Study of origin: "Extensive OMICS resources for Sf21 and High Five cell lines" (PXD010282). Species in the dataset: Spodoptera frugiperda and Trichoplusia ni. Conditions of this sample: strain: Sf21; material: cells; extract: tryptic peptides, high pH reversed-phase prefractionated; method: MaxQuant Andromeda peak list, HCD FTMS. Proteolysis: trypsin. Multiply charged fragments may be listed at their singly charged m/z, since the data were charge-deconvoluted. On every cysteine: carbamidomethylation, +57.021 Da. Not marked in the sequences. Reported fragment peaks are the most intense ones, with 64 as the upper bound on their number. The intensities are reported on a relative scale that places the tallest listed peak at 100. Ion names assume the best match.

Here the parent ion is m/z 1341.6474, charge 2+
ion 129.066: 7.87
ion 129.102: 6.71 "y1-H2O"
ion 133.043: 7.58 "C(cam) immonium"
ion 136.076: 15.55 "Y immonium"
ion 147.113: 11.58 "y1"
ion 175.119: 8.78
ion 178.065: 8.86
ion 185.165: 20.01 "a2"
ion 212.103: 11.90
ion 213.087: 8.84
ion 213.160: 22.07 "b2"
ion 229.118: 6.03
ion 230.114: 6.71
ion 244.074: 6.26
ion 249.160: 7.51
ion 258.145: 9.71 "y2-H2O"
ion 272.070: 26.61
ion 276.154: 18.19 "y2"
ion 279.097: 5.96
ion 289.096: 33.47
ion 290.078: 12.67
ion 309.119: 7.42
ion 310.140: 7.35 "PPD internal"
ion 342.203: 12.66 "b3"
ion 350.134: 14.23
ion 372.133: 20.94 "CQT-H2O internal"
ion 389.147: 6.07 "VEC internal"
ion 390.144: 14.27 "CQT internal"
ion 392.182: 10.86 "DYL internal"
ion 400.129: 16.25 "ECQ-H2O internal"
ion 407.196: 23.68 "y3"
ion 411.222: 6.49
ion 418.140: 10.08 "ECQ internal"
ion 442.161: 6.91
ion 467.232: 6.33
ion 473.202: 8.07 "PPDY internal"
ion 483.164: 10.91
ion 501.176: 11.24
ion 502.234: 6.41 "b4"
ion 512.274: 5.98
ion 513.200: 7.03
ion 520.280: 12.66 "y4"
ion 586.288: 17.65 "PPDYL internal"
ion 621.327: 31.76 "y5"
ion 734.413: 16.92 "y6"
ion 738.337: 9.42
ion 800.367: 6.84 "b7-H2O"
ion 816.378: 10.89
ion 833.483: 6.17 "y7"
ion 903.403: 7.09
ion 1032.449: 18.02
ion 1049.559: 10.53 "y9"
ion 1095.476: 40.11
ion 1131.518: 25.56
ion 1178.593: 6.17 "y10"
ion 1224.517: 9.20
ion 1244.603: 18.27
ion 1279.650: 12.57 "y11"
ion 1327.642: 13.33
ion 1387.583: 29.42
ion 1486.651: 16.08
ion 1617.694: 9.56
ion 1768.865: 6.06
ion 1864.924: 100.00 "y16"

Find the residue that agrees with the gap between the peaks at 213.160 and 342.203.
The step is 129.043; glutamate (E) has residue mass 129.043 and matches it.

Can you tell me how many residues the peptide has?
23 amino acid residues.

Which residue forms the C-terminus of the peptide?
Lysine, symbol K.

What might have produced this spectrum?
LVECQTSPPDYLTESEVITLMEK (99%)